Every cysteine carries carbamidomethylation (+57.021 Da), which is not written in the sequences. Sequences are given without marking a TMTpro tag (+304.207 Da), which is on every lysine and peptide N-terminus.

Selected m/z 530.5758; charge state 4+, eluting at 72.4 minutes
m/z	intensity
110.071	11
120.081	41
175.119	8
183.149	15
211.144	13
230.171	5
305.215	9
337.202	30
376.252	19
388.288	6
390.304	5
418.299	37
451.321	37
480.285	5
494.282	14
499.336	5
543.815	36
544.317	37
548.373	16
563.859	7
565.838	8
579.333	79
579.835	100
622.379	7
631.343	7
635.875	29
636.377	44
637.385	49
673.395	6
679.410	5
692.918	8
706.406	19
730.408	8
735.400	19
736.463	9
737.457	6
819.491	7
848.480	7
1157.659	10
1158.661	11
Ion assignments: y1+ +K (451.321), y3+ +GE (637.385), b3+ +RPN(deam) (673.395), b3++ (337.202), b7++ (494.282), b8++ +V (543.815), b9+ +A (1157.659), b9++ (579.333), b10++ +L (635.875), whole tag (305.215), b8++ M+1 (544.317), b9++ M+1 (579.835), b10++ M+1 (636.377), b9+ M+1 (1158.661)
Candidates, best first: {"RPN(deam)GVSAVALLVGEK": 0.98}
Modifications: deamidation on N3 | Matched intensity: 62% | Backbone bonds with an ion: 7 of 14 | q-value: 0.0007 | Protein: Splicing factor C9orf78 (C9orf78, Q9NZ63) | Location: 43-57 | Organism: Homo sapiens | Order not shown by the fragments: R1-N3, G4-A7, L11-V12, G13-E14

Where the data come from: The material is from Homo sapiens. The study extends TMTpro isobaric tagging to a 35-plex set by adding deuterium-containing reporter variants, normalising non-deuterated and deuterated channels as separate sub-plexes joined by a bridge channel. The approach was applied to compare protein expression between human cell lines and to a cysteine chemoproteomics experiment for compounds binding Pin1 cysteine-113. Recorded for this sample: material: cells. Enzymatic digestion was performed using trypsin. Precursor fragmentation: HCD.